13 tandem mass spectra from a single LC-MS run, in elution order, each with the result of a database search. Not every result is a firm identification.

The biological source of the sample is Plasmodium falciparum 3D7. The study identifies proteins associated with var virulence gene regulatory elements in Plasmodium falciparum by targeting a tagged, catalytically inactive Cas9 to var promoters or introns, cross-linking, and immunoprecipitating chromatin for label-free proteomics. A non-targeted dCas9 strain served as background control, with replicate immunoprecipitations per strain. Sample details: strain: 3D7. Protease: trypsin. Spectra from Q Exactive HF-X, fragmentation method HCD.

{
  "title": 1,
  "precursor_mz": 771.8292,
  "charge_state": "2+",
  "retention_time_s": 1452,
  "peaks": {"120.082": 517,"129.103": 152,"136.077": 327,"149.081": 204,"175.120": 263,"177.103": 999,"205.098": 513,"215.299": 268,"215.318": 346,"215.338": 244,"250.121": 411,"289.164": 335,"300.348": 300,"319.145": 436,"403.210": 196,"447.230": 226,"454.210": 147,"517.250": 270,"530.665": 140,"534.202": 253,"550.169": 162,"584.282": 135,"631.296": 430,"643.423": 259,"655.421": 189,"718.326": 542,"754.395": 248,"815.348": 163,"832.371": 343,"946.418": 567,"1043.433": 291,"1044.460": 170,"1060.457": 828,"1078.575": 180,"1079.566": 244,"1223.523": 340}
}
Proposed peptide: GFNYNNNSNNNNR picked at isotope +1 (high, 99%)
Ions assigned:
- 120.082: imm. F
- 136.077: imm. Y
- 175.120: y1
- 177.103: a2
- 205.098: b2
- 289.164: y2
- 319.145: b3
- 403.210: y3
- 517.250: y4
- 631.296: y5
- 718.326: y6
- 815.348: y7-17
- 832.371: y7
- 946.418: y8
- 1043.433: y9-17
- 1060.457: y9
- 1223.523: y10

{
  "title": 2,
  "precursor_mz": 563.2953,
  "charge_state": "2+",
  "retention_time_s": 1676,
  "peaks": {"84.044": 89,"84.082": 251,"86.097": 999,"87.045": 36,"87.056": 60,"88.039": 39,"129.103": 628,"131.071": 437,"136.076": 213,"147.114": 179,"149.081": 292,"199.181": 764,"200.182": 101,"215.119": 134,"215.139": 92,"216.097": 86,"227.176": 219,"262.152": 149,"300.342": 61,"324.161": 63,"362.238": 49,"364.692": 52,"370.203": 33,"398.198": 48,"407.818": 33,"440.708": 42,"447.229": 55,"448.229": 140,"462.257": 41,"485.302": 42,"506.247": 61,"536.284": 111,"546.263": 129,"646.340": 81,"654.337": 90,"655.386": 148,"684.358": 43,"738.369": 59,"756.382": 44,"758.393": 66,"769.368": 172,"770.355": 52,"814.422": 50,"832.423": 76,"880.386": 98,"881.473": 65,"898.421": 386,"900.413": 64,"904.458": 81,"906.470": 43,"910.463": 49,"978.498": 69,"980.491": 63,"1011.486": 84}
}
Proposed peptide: LLEDYEKSK picked at isotope +1 (high, 99%)
Ions assigned:
- 84.044: imm. E-18
- 84.082: imm. K-17
- 86.097: imm. L/I
- 88.039: imm. D
- 129.103: y1-18
- 136.076: imm. Y
- 147.114: y1
- 199.181: a2
- 227.176: b2
- 362.238: y3
- 440.708: y7-18^2
- 506.247: y8^2
- 654.337: y5
- 769.368: y6
- 880.386: y7-18
- 898.421: y7
- 1011.486: y8

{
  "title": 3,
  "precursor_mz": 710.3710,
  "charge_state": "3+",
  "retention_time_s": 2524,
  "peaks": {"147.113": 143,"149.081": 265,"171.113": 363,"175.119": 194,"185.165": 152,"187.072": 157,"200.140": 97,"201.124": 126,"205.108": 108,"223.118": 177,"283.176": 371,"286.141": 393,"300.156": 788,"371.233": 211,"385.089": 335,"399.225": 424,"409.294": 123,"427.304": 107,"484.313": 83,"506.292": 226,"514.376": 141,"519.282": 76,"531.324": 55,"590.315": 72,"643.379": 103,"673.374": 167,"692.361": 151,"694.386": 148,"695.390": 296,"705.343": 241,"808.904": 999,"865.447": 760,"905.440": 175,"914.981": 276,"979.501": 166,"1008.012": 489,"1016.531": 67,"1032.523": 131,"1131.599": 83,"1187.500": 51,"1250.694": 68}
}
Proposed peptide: IGEVIGGSQREDNLERLDK picked at isotope +1 (fairly high, 90%)
Ions assigned:
- 147.113: y1
- 171.113: b2
- 187.072: internal GE
- 286.141: internal GEV
- 300.156: b3
- 399.225: b4
- 531.324: y4
- 808.904: y14^2
- 865.447: y15^2
- 914.981: y16^2
- 979.501: y17^2
- 1008.012: y18^2

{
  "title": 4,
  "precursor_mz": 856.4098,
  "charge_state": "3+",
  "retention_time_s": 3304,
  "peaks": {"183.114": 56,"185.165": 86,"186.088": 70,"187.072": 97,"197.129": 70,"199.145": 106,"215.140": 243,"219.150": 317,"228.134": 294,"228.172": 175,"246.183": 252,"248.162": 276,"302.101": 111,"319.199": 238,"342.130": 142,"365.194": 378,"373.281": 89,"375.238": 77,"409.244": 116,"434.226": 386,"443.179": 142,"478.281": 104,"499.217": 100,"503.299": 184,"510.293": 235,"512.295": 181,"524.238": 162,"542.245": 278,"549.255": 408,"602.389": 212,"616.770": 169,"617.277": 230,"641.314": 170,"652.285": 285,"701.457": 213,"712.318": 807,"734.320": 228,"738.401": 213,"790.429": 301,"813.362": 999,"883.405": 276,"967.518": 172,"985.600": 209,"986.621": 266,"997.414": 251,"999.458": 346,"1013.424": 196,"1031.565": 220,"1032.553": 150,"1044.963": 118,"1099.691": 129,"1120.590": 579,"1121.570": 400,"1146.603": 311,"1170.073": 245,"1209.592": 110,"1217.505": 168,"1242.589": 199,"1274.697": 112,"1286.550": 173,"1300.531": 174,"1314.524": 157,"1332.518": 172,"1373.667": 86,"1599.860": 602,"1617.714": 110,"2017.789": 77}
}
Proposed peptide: VQHLDVEKDEMDQNFEVTYVK picked at isotope +1 (high, 99%)
Ions assigned:
- 228.134: b2
- 228.172: y2-18
- 246.183: y2
- 365.194: b3
- 409.244: y3
- 434.226: y7-18^2
- 478.281: b4
- 510.293: y4
- 738.401: y6
- 1044.963: y17^2
- 1242.589: y10
- 1373.667: y11
- 1617.714: y13

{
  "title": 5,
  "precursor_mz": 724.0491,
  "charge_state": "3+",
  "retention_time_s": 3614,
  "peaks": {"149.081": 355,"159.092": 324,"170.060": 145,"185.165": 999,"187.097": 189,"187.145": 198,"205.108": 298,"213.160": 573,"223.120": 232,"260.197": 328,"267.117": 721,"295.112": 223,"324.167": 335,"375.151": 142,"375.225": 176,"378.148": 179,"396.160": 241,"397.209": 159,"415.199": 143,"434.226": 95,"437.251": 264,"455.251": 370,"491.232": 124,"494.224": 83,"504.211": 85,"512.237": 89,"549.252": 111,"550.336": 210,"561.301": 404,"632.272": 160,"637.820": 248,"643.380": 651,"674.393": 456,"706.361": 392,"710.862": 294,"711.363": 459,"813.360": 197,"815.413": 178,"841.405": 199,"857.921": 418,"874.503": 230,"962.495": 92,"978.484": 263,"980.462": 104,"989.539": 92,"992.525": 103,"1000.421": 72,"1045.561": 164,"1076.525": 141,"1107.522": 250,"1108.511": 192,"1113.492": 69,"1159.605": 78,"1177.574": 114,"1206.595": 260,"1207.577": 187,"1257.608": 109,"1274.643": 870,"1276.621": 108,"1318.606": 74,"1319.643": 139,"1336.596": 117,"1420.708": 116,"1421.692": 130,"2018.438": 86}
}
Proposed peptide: VSHILATSSNNGNTVIWDLK picked at isotope +1 (high, 98%)
Ions assigned:
- 159.092: imm. W
- 260.197: y2
- 324.167: b3
- 375.225: y3
- 415.199: internal IWD
- 437.251: b4
- 550.336: b5
- 561.301: y4
- 674.393: y5
- 874.503: y7
- 992.525: b10-18
- 1045.561: y9
- 1159.605: y10

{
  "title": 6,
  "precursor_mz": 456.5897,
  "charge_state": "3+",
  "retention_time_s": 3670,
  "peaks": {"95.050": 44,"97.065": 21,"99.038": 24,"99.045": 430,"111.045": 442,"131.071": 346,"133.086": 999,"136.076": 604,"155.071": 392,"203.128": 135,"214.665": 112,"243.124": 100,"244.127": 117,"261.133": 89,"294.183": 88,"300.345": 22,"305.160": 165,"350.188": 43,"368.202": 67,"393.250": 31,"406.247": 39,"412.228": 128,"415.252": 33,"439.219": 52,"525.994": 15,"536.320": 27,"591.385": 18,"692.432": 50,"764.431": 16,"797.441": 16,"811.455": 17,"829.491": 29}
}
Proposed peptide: YNFIHTVVVFK picked at isotope +1 (medium, 75%); something unlisted (very low, 25%)
Ions assigned:
- 136.076: imm. Y
- 294.183: y2
- 393.250: y3
- 406.247: y7-18^2
- 415.252: y7^2
- 536.320: y9-18^2
- 591.385: y5
- 692.432: y6
- 829.491: y7

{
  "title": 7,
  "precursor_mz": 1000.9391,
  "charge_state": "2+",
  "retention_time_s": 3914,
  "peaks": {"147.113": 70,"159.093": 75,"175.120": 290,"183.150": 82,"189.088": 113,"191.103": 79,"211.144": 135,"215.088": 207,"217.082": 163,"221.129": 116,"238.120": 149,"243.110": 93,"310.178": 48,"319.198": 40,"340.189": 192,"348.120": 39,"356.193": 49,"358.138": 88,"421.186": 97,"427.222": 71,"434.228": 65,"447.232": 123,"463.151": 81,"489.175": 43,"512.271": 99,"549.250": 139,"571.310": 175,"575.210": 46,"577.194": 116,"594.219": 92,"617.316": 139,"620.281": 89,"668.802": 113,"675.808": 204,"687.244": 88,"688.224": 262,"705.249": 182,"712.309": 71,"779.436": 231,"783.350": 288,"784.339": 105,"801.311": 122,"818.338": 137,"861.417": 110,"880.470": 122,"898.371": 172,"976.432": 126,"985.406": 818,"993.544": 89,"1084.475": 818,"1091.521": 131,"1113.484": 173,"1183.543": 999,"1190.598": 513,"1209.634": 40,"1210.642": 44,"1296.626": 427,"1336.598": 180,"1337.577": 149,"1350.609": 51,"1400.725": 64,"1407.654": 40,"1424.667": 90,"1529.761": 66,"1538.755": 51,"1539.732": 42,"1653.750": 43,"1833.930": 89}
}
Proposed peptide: TDMDNTVVVKD[Dehydrated]YNSM[Oxidation]DR (very low, 20%); TDMDNT[Dehydrated]VVVKDYNSM[Oxidation]DR (very low, 10%); something unlisted (medium, 70%)
Ions assigned (top candidate):
- 175.120: y1
- 189.088: a2
- 217.082: b2
- 348.120: b3
- 463.151: b4
- 577.194: b5
- 801.311: y6
- 1183.543: b11-17
- 1407.654: y12-17
- 1424.667: y12
- 1538.755: y13
- 1653.750: y14

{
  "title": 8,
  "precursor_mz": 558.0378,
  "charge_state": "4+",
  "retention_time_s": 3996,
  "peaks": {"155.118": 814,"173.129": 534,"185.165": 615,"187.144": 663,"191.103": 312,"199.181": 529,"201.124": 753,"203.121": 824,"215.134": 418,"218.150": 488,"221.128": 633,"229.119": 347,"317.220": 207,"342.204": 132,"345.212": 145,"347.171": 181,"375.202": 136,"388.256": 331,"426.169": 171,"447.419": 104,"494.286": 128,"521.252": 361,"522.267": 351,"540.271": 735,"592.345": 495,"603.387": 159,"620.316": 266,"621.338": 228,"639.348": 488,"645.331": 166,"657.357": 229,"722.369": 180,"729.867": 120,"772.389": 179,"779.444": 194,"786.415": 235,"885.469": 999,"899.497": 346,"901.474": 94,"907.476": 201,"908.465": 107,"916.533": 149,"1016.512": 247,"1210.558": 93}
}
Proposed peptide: KYFTVFDYEKESVGFAVAK picked at isotope +1 (fairly high, 90%)
Ions assigned:
- 201.124: y2-17
- 218.150: y2
- 317.220: y3
- 375.202: internal VGFA
- 388.256: y4
- 522.267: b4-18
- 540.271: b4
- 592.345: y6
- 621.338: b5-18
- 639.348: b5
- 786.415: b6
- 907.476: y9

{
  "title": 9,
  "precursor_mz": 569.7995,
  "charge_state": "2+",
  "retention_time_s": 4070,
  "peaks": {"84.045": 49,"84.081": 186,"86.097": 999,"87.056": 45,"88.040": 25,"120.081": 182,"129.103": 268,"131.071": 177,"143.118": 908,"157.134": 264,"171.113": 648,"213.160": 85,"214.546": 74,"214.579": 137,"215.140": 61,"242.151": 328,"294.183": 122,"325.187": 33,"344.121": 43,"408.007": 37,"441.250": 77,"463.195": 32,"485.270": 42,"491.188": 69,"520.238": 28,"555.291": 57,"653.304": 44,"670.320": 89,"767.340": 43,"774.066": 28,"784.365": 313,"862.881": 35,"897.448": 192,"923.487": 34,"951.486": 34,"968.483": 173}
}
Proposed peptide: GLALNDNFFK (high, 99%)
Precursor mass error: +2.3 ppm
Ions assigned:
- 84.081: imm. K-17
- 86.097: imm. L/I
- 87.056: imm. N
- 88.040: imm. D
- 120.081: imm. F
- 129.103: y1-18
- 143.118: a2
- 171.113: b2
- 242.151: b3
- 294.183: y2
- 344.121: internal NDN
- 441.250: y3
- 491.188: internal NDNF
- 555.291: y4
- 670.320: y5
- 767.340: y6-17
- 784.365: y6
- 897.448: y7
- 968.483: y8

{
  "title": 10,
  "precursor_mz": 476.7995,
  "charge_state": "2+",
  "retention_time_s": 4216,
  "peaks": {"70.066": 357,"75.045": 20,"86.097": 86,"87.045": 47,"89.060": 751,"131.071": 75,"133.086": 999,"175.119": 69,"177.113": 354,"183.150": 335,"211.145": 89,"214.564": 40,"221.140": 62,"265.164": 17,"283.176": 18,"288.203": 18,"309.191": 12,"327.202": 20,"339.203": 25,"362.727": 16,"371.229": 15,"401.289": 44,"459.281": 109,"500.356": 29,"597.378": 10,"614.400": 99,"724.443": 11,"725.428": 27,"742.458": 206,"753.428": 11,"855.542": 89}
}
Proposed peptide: PLQNVLIR (high, 99%)
Precursor mass error: -2.2 ppm
Ions assigned:
- 70.066: imm. P
- 86.097: imm. L/I
- 175.119: y1
- 183.150: a2
- 211.145: b2
- 288.203: y2
- 327.202: internal NVL
- 339.203: b3
- 401.289: y3
- 500.356: y4
- 597.378: y5-17
- 614.400: y5
- 725.428: y6-17
- 742.458: y6
- 855.542: y7

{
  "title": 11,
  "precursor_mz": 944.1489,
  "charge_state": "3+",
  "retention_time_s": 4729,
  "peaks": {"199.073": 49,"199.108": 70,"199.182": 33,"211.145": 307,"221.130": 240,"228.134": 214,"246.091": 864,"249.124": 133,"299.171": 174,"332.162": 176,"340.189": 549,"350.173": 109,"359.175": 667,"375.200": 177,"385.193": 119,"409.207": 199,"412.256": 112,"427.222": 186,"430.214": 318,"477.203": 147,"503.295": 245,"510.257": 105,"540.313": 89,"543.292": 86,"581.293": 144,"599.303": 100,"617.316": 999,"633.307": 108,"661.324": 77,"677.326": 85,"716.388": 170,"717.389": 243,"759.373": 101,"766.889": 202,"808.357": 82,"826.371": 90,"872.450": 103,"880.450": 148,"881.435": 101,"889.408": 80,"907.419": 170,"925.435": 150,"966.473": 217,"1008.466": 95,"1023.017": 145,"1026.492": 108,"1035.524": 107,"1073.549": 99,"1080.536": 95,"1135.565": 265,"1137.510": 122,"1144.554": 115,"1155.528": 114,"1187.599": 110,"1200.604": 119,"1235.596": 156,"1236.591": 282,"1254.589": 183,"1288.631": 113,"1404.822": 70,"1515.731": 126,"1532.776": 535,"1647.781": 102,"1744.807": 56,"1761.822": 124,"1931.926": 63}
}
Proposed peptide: MNLAIQNLGINDPFTNENIVDKGNGK picked at isotope +1 (fairly high, 90%); MNLAIQN[Deamidated]LGINDPFTNENIVDKGNGK (very low, 5%)
Ions assigned (top candidate):
- 221.130: internal FT-28
- 228.134: internal NL
- 246.091: b2
- 249.124: internal FT
- 299.171: internal NLA
- 359.175: b3
- 375.200: y4
- 412.256: internal NLAI
- 430.214: b4
- 503.295: y5
- 543.292: b5
- 717.389: y7
- 766.889: y14^2
- 881.435: y16^2
- 966.473: y18^2
- 1023.017: y19^2
- 1073.549: y10
- 1135.565: y21-17^2
- 1187.599: y11
- 1200.604: y22^2
- 1288.631: y12
- 1515.731: y14-17
- 1532.776: y14
- 1647.781: y15
- 1744.807: y16-17
- 1761.822: y16
- 1931.926: y18

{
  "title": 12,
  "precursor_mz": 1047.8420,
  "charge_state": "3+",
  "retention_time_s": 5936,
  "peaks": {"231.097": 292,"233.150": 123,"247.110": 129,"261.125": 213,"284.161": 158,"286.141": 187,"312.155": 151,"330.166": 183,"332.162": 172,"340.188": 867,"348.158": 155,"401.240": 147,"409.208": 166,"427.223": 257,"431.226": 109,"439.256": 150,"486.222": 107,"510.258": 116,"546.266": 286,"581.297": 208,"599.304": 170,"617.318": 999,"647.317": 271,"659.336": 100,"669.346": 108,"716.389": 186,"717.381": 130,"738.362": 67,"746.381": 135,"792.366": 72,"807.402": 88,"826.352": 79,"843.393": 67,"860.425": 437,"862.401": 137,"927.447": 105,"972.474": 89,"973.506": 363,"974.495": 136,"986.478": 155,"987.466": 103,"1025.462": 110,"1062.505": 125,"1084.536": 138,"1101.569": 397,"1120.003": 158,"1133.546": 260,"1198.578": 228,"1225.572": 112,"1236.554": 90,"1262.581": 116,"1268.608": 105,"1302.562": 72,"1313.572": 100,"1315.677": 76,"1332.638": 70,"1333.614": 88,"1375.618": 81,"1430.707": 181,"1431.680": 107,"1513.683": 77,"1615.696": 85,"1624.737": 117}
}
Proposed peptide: WSPYIPDLFASSTNMDTIQINSINNGNK picked at isotope +1 (fairly high, 90%)
Ions assigned:
- 312.155: internal DTI-18
- 330.166: internal DTI
- 348.158: internal SPY
- 439.256: internal IPDL
- 546.266: y5
- 599.304: y11-17^2
- 647.317: b5
- 659.336: y6
- 746.381: y7
- 843.393: y8-17
- 860.425: y8
- 972.474: b8
- 973.506: y9
- 1084.536: y10-17
- 1101.569: y10
- 1315.677: y12
- 1430.707: y13

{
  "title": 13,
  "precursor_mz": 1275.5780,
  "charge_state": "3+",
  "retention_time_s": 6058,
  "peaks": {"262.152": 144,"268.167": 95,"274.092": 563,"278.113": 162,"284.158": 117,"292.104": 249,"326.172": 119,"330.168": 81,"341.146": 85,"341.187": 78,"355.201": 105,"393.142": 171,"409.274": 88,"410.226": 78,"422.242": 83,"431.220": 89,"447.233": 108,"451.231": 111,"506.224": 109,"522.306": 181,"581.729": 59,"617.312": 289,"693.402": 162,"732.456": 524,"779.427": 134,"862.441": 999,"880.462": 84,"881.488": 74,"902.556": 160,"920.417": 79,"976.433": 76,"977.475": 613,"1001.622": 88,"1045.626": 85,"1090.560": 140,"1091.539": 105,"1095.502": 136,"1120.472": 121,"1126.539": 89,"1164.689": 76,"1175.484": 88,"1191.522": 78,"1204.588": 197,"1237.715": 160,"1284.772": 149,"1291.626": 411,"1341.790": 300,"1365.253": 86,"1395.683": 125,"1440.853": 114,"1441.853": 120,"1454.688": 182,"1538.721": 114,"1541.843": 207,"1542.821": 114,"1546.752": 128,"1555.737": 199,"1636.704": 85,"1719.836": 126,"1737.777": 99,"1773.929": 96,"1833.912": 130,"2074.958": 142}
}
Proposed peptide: NYDLFGQSGLGGTTTNDEAYYTYSNIDPNELFSR picked at isotope +2 (fairly high, 90%)
Ions assigned:
- 262.152: y2
- 278.113: b2
- 326.172: y5^2
- 341.146: internal PNE
- 393.142: b3
- 506.224: b4
- 522.306: y4
- 862.441: y7
- 977.475: y8
- 1090.560: y9
- 1095.502: b10
- 1191.522: b12-18
- 1204.588: y10
- 1291.626: y11
- 1454.688: y12
- 1538.721: y13-17
- 1555.737: y13